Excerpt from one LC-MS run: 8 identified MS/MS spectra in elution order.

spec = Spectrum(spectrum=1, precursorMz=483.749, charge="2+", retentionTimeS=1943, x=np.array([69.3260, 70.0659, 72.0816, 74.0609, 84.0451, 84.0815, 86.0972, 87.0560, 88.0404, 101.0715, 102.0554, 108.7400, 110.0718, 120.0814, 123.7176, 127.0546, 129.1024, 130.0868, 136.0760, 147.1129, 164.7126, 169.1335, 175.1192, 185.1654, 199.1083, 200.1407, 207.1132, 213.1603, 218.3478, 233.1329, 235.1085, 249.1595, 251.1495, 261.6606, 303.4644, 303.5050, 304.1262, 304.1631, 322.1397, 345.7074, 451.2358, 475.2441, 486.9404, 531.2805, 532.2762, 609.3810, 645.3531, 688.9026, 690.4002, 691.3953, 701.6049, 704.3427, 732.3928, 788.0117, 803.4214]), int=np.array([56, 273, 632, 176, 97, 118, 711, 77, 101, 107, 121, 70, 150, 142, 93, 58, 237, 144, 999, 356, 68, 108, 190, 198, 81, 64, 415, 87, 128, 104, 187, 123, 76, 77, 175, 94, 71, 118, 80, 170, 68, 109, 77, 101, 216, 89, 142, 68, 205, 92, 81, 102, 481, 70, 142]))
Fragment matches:
- 175.1192: y1
- 304.1631: y2
- 532.2762: y4
- 645.3531: y5
- 732.3928: y6
- 803.4214: y7
- 235.1085: b2
- 322.1397: b3
- 304.1262: b3-H2O
- 207.1132: a2
- 475.2441: precursor-NH3(2+)
- 185.1654: int(LV-CO)
- 213.1603: int(LV)
- 72.0816: Imm-V
- 84.0451: Imm-E-H2O
- 86.0972: Imm-L/I
- 102.0554: Imm-E
- 136.0760: Imm-Y
Ranked matches:
1. YASLVEER | 99%
Modified residues: none; Cleavages seen: 6 of 7; Protein: Cell division cycle 5, isoform A (Cdc5, Q9W0R0); Measured neutral mass: 965.483 Da

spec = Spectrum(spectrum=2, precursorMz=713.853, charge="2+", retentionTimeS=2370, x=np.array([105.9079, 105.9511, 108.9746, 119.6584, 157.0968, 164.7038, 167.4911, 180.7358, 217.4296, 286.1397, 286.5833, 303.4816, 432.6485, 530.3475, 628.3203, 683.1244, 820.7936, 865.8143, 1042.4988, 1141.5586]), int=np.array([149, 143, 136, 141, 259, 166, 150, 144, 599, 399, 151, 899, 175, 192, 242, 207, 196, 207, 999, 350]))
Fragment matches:
- 628.3203: y6
- 1042.4988: y11
- 1141.5586: y12
- 157.0968: b2
- 286.1397: b3
Ranked matches:
1. VGEVGGNSVGFYGGK | 90%
Modified residues: none; Cleavages seen: 4 of 14; Protein: Elongator complex protein 2 (Elp2, Q7K4B3); Measured neutral mass: 1425.691 Da

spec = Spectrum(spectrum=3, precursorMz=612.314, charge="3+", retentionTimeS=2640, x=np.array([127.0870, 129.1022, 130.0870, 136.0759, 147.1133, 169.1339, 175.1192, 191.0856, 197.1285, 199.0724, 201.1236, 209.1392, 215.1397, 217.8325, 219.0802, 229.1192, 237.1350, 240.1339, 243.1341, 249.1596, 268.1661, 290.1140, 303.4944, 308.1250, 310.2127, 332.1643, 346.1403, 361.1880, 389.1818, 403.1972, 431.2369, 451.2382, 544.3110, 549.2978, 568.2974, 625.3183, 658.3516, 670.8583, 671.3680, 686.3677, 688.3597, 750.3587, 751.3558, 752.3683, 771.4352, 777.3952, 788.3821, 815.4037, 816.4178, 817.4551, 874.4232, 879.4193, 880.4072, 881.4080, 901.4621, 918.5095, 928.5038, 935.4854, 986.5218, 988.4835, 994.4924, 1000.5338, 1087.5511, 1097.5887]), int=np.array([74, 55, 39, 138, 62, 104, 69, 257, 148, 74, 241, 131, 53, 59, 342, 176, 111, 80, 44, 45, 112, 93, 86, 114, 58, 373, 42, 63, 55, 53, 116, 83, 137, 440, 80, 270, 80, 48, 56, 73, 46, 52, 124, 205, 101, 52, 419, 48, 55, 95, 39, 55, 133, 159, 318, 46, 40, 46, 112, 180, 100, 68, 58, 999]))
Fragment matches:
- 175.1192: y1
- 431.2369: y4
- 568.2974: y5
- 625.3183: y6
- 788.3821: y7
- 901.4621: y8
- 451.2382: y8(2+)
- 1000.5338: y9
- 1097.5887: y10
- 549.2978: y10(2+)
- 670.8583: y13(2+)
- 219.0802: b2
- 332.1643: b3
- 268.1661: b3-CH4SO
- 191.0856: a2
- 169.1339: int(VP-CO)
- 197.1285: int(VP)
- 290.1140: int(YGS-H2O)
- 308.1250: int(YGS)
- 310.2127: int(PVI)
- 136.0759: Imm-Y
Ranked matches:
1. M(+15.99)ALYGSVPVIYGHGAQR | 99%
Modified residues: oxidation on M1; Cleavages seen: 11 of 16; Protein: Glucosidase II subunit alpha (GCS2alpha, Q7KMM4); Measured neutral mass: 1833.920 Da

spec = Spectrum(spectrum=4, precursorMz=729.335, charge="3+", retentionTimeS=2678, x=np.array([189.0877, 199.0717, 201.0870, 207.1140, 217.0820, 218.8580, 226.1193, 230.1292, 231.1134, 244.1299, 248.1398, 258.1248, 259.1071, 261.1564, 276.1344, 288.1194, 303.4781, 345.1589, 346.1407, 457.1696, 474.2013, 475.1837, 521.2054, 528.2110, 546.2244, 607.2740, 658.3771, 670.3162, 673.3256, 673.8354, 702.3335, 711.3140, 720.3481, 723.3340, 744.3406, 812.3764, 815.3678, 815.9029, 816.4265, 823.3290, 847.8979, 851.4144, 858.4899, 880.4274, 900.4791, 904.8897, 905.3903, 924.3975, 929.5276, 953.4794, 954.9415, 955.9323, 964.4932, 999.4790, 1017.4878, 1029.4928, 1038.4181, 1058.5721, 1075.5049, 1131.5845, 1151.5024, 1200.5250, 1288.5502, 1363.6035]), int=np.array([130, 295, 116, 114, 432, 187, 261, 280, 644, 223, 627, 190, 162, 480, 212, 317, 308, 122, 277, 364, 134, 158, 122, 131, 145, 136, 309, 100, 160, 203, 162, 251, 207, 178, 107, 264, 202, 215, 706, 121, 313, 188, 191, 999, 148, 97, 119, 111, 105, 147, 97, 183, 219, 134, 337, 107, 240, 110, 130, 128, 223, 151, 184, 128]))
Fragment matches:
- 261.1564: y2
- 880.4274: y7
- 1017.4878: y8
- 673.3256: y11(2+)
- 812.3764: y13(2+)
- 847.8979: y14(2+)
- 955.9323: y16(2+)
- 276.1344: b2
- 244.1299: y2-NH3
- 816.4265: y7-CH4SO
- 953.4794: y8-CH4SO
- 999.4790: y8-H2O
- 815.9029: y14-CH4SO(2+)
- 258.1248: b2-H2O
- 259.1071: b2-NH3
- 345.1589: b3-H2O
- 346.1407: b3-NH3
- 474.2013: b4-H2O
- 475.1837: b4-NH3
- 546.2244: b5-NH3
- 823.3290: b7-H2O
- 1038.4181: b9-H2O
- 1151.5024: b10-H2O
- 1288.5502: b11-H2O
- 904.8897: b15-H2O(2+)
- 905.3903: b15-NH3(2+)
- 248.1398: a2
- 723.3340: precursor-H2O(3+)
- 189.0877: int(SE-CO)
- 199.0717: int(SE-H2O)
- 217.0820: int(SE)
- 288.1194: int(SEA)
- 521.2054: int(PM(+15.99)EF)
Ranked matches:
1. QFSEAYDTNLHPM(+15.99)EFVNK | 90%
Modified residues: oxidation on M13; Cleavages seen: 7 of 17; Measured neutral mass: 2184.983 Da
Likely also present: EAAEEASIPSDLVK, 2+, precursor 729.87. Ions: b2 201.0870, y6 658.3771, y8 858.4899, y9 929.5276, y10 1058.5721

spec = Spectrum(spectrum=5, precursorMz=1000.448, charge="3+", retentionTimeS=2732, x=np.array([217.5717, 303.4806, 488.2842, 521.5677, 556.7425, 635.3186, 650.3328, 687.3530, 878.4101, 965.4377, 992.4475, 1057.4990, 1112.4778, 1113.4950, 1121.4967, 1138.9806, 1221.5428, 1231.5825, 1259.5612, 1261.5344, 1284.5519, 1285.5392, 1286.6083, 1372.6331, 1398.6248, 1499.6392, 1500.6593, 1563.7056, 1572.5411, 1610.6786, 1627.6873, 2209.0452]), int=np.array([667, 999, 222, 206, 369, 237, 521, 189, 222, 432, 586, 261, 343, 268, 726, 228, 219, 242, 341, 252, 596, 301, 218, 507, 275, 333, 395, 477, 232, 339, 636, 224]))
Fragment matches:
- 488.2842: y4
- 635.3186: y5
- 878.4101: y7
- 992.4475: y8
- 1121.4967: y9
- 1284.5519: y10
- 1499.6392: y12
- 1627.6873: y14
- 650.3328: b6
- 965.4377: b9
- 1112.4778: b10
- 556.7425: b10(2+)
- 1259.5612: b11
- 1372.6331: b12
- 1057.4990: y9-CH4SO
- 1563.7056: y14-CH4SO
- 1610.6786: y14-NH3
Ranked matches:
1. GHLDNISNNM(+15.99)FIGATNYENNEM(+15.99)NNIK | 90%
Modified residues: oxidation on M10 and oxidation on M22; Cleavages seen: 12 of 25; Protein: Aconitate hydratase, mitochondrial (mAcon1, Q9VIE8); Measured neutral mass: 2998.322 Da

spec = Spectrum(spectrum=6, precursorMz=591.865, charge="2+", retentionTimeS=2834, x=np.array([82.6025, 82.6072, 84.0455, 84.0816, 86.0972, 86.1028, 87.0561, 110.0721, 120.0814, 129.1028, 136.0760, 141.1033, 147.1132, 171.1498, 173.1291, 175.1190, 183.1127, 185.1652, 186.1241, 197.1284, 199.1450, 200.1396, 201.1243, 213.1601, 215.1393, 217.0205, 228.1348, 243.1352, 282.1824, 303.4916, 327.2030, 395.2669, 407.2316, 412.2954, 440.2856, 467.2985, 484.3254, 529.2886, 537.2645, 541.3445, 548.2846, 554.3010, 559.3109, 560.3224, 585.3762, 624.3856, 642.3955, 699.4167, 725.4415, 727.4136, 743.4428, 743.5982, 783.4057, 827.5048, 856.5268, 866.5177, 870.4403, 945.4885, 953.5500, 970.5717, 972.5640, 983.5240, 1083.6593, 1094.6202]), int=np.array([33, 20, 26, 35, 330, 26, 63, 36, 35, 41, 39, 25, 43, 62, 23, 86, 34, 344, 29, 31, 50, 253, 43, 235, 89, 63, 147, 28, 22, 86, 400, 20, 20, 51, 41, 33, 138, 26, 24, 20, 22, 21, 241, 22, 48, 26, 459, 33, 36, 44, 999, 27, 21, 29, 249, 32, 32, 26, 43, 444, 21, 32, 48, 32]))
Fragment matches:
- 175.1190: y1
- 484.3254: y4
- 585.3762: y5
- 642.3955: y6
- 743.4428: y7
- 856.5268: y8
- 970.5717: y9
- 1083.6593: y10
- 213.1601: b2
- 327.2030: b3
- 440.2856: b4
- 467.2985: y4-NH3
- 624.3856: y6-H2O
- 953.5500: y9-NH3
- 185.1652: a2
- 412.2954: a4
- 197.1284: int(IT-H2O)
- 200.1396: int(LN-CO)
- 215.1393: int(IT)
- 228.1348: int(LN)
- 86.0972: Imm-L/I
- 87.0561: Imm-N
Ranked matches:
1. VLNITGTPIVR | 99%
Modified residues: none; Cleavages seen: 8 of 10; Measured neutral mass: 1181.715 Da

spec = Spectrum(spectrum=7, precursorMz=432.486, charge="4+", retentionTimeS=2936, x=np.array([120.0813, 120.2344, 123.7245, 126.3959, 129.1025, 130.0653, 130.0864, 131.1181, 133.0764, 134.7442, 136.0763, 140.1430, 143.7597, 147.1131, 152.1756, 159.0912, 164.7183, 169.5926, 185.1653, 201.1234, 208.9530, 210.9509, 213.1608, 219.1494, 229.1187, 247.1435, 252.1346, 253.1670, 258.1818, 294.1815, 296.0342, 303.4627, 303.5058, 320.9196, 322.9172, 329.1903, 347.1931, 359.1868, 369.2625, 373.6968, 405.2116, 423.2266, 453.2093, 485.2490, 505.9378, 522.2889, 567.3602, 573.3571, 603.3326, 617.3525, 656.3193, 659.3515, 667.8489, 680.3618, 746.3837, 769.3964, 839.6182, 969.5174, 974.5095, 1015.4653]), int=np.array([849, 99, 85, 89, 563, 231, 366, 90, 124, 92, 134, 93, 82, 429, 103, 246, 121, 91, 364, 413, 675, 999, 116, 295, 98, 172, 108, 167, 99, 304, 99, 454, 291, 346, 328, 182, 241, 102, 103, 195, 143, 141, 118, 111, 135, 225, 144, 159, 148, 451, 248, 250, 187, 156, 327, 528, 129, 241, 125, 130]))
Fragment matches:
- 147.1131: y1
- 294.1815: y2
- 423.2266: y3
- 522.2889: y4
- 659.3515: y5
- 746.3837: y6
- 373.6968: y6(2+)
- 974.5095: y8
- 213.1608: b2
- 369.2625: b3
- 567.3602: b5
- 603.3326: b10(2+)
- 129.1025: y1-H2O
- 130.0864: y1-NH3
- 405.2116: y3-H2O
- 185.1653: a2
- 453.2093: int(DLSH)
- 120.0813: Imm-F
- 159.0912: Imm-W
Ranked matches:
1. VIRPTWDLSHVEFK | 99%
Modified residues: none; Cleavages seen: 10 of 13; Protein: Ethanolamine kinase (eas, P54352); Measured neutral mass: 1725.915 Da

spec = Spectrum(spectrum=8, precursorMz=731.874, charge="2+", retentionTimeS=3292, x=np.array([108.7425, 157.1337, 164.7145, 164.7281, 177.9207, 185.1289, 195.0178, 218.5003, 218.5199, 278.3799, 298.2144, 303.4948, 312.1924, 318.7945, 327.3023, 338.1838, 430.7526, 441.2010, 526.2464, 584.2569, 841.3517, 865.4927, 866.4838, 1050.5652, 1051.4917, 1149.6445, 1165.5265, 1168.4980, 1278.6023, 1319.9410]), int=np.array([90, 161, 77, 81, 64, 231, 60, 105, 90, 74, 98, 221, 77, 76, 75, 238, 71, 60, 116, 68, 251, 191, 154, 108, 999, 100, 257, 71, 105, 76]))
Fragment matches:
- 338.1838: y2
- 841.3517: y6
- 1051.4917: y8
- 526.2464: y8(2+)
- 1165.5265: y9
- 1278.6023: y10
- 185.1289: b2
- 298.2144: b3
- 157.1337: a2
Ranked matches:
1. AILNPLC[+58.0055]QVDYR | 90%
Protein: Protein transport protein SEC23 (Sec23, A0A0B4K5Z8); Measured neutral mass: 1461.733 Da

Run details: In terms of species, the sample is from Drosophila melanogaster. Digestion was done with trypsin. Data were collected with HCD fragmentation on Q Exactive HF.